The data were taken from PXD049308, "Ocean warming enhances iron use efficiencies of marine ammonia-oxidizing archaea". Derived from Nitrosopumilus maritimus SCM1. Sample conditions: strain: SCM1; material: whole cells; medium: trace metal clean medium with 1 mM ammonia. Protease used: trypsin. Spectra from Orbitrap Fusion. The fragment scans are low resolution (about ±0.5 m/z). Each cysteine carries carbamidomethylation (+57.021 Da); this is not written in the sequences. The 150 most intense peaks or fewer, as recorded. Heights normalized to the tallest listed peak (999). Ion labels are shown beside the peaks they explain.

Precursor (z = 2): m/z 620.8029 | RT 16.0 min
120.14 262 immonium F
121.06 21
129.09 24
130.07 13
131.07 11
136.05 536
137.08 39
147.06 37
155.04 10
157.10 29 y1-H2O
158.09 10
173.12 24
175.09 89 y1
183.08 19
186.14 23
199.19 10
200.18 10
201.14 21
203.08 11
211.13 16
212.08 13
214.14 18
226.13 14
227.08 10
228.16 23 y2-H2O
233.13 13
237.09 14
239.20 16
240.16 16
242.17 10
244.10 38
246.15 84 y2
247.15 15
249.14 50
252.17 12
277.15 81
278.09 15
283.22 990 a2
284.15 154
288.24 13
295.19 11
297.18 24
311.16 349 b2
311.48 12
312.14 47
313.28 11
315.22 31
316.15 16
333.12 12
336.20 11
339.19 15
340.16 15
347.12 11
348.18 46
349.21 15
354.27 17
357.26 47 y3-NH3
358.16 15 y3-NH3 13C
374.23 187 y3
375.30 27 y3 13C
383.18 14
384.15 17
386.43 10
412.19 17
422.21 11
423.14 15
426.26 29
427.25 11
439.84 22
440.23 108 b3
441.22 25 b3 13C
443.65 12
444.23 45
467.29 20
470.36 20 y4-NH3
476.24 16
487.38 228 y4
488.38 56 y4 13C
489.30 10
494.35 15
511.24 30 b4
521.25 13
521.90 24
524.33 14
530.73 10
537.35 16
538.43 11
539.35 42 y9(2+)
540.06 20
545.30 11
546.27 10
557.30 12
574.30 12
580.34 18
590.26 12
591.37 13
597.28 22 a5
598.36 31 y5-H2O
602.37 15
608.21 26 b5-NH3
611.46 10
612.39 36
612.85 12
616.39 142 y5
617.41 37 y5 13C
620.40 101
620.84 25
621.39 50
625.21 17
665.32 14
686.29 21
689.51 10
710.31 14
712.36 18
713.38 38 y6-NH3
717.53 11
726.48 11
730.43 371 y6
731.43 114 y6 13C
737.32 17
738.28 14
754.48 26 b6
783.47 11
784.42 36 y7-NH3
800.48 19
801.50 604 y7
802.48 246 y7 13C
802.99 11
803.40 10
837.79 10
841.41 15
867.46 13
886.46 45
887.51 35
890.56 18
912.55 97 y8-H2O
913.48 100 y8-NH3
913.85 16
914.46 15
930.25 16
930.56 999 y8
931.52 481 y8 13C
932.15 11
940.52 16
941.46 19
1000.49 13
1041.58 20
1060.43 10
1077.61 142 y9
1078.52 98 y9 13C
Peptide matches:
#1 YFEANEIQAR [near certain, 99%]
Modified residues: none
Theoretical neutral mass: 1239.5884 Da
Mass error: +2.3 ppm
Share of listed intensity explained: 69%
Bonds covered: 9 of 9
Protein match: Carbamoyl phosphate synthase small chain (carA, A9A4K4)
Position in protein: 92-101
Measured neutral mass: 1239.591 Da
Residues the ladder does not order: none